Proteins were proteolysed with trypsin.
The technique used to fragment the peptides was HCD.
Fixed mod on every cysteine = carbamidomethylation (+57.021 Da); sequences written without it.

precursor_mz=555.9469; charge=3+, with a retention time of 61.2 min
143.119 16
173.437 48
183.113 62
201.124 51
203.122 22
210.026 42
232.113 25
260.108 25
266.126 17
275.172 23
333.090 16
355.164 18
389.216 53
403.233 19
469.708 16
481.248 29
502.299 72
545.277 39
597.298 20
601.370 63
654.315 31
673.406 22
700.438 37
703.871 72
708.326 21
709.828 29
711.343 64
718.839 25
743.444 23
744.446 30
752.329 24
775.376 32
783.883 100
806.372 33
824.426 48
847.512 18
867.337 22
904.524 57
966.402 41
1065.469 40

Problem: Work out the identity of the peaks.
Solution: 232.113: a2, 260.108: b2, 275.172: y2, 333.090: CGD internal, 389.216: y3, 403.233: GFVV internal, 502.299: y4, 601.370: y5, 700.438: y6, 703.871: y13^2, 775.376: y14-NH3^2, 783.883: y14^2, 847.512: y7, 904.524: y8, 966.402: b9, 1065.469: b10

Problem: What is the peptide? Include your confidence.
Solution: VCGDSDKGFVVINQK - near certain

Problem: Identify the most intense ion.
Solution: m/z 783.883 is due to y14^2, that is, the last 14 residues (CGDSDKGFVVINQK), charge 2+.

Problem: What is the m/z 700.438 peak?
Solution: The ion y6 gives the peak at m/z 700.438; it corresponds to the last 6 residues (VVINQK), charge 1+.

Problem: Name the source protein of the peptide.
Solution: T-complex protein 1 subunit zeta (CCT6A, P40227), residues 281 to 295.